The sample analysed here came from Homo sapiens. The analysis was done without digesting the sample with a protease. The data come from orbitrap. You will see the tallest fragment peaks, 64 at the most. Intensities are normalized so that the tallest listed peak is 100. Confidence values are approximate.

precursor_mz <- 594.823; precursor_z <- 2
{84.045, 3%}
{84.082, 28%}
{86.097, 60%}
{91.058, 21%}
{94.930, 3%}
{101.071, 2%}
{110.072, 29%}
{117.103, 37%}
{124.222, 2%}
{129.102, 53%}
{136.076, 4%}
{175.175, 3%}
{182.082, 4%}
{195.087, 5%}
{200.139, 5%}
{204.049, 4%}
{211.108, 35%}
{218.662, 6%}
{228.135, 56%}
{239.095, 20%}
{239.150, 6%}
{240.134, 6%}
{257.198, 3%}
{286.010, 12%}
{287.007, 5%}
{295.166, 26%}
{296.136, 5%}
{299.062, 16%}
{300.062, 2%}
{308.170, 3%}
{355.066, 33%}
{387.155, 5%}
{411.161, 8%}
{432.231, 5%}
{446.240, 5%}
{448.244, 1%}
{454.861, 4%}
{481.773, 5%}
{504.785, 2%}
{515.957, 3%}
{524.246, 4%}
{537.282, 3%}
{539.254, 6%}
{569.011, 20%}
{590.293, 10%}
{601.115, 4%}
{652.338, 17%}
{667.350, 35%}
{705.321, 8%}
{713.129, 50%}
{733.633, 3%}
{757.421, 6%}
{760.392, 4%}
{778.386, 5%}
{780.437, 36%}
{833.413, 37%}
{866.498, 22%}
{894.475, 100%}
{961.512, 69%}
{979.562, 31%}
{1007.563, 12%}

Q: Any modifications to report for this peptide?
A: Modifications to report: none.

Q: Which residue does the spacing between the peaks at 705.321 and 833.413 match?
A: That is a gap of 128.092, so it matches lysine (K) (residue mass 128.095).

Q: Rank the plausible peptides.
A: VQKKDTGHIY - very high, 99%

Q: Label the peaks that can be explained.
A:
894.48 b8
961.51 y8
86.10 imm L/I
228.14 b2
833.41 y7
211.11 b2-17
979.56 a9
110.07 imm H
84.08 imm K-17
295.17 y2
1007.56 b9
590.29 y5
411.16 DTGH internal
705.32 y6
757.42 b7
200.14 a2
296.14 TGH internal
195.09 GH internal
136.08 imm Y
182.08 y1
257.20 KK internal
84.05 imm Q-17
308.17 GHI internal
101.07 imm Q